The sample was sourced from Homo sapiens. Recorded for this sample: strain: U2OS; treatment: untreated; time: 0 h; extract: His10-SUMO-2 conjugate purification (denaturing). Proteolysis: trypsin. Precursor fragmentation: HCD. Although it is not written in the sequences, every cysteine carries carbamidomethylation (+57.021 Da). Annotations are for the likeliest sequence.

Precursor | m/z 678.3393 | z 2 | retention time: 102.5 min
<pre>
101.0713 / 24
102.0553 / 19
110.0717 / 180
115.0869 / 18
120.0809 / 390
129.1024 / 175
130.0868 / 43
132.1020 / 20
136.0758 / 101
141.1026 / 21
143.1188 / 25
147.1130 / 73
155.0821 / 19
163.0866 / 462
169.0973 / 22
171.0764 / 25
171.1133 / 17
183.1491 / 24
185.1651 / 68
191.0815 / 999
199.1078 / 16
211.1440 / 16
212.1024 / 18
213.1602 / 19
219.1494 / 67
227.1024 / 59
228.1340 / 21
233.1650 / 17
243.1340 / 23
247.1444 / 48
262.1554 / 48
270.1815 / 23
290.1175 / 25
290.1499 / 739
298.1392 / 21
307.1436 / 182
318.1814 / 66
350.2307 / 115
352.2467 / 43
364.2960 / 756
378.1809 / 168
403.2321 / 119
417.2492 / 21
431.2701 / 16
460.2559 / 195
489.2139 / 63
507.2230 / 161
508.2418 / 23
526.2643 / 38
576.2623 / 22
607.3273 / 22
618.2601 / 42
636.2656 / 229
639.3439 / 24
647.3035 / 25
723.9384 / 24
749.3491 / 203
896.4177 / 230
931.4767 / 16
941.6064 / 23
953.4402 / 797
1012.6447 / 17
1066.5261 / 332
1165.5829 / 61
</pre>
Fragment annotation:
y1: 147.1130
y2: 307.1436
y3: 378.1809
y4: 507.2230
y5: 636.2656
y6: 749.3491
y7: 896.4177
y8: 953.4402
y9: 1066.5261
y10: 1165.5829
b1: 191.0815
b2: 290.1499
b3: 403.2321
b4: 460.2559
b5: 607.3273
y1-H2O: 129.1024
y1-NH3: 130.0868
y2-NH3: 290.1175
y4-H2O: 489.2139
y5-H2O: 618.2601
a1: 163.0866
a2: 262.1554
int(IG-CO): 143.1188
int(IG): 171.1133
int(VI-CO): 185.1651
int(VI): 213.1602
int(IE): 243.1340
int(VIG): 270.1815
int(IGF): 318.1814
int(VIGF): 417.2492
immonium E: 102.0553
immonium F: 120.0809
ID: [Carbamyl]-FVIGFIEEACK
Conf.: firm
Modified residues: carbamylation on the N-terminus
Molecular formula: C62H94N14O18S
Theoretical neutral mass: 1354.6591 Da
Precursor mass error: +3.6 ppm
Taxon: Homo sapiens
Order not shown by the fragments: none